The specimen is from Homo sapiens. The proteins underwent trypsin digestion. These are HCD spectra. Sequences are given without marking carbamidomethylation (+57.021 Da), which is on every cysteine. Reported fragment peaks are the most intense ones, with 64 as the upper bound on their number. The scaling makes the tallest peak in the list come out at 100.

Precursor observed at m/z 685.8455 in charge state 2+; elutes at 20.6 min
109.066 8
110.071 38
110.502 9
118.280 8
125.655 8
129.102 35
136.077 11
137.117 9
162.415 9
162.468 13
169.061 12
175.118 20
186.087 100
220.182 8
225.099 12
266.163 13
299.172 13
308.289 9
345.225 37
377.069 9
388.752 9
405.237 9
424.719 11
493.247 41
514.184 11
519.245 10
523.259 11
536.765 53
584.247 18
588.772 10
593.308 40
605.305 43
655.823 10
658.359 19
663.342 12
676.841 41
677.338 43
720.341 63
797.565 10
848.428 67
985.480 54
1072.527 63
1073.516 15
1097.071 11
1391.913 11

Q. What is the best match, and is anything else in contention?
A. ANISHKDMQ(deam)LGR (confident)

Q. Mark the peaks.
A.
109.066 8 ?
110.071 38 Imm-H
110.502 9 ?
118.280 8 ?
125.655 8 ?
129.102 35 ?
136.077 11 ?
137.117 9 ?
162.415 9 ?
162.468 13 ?
169.061 12 b2-NH3
175.118 20 y1
186.087 100 b2
220.182 8 ?
225.099 12 internal-SH
266.163 13 internal-HK
299.172 13 b3
308.289 9 ?
345.225 37 y3
377.069 9 ?
388.752 9 ?
405.237 9 ?
424.719 11 y7²⁺
493.247 41 y8²⁺
514.184 11 ?
519.245 10 ?
523.259 11 b5
536.765 53 y9²⁺
584.247 18 ?
588.772 10 ?
593.308 40 y10²⁺
605.305 43 y5
655.823 10 ?
658.359 19 ?
663.342 12 ?
676.841 41 parent-H2O²⁺
677.338 43 parent-NH3²⁺
720.341 63 y6
797.565 10 ?
848.428 67 y7
985.480 54 y8
1072.527 63 y9
1073.516 15 ?
1097.071 11 ?
1391.913 11 ?